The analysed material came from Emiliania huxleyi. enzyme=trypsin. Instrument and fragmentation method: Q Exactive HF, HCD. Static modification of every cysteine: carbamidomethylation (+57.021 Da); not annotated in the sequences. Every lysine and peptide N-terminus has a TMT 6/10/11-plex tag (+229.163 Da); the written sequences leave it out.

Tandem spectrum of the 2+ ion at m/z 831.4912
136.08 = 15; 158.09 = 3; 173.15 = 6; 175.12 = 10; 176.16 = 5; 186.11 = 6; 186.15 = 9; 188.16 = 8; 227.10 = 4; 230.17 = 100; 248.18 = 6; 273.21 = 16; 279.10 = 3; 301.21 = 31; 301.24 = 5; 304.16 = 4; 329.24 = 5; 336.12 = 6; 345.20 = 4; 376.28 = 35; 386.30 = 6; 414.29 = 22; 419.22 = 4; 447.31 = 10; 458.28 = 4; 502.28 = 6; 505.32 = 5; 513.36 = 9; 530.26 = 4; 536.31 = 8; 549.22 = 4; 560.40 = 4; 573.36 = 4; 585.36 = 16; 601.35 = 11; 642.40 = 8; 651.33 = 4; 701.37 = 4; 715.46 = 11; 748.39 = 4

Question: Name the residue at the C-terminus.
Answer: K (lysine).

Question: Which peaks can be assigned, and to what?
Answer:
| m/z | ion |
|---|---|
| 230.17 | cleaved tag |
| 273.21 | a(1) |
| 301.21 | b(1) |
| 376.28 | y(1) |
| 386.30 | a(2) |
| 414.29 | b(2) |
| 447.31 | y(2) |
| 502.28 | y(7)-17^2+ |
| 513.36 | b(3) |
| 560.40 | y(3) |
| 642.40 | b(4) |

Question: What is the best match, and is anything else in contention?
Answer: ALVETTEELAK [99%]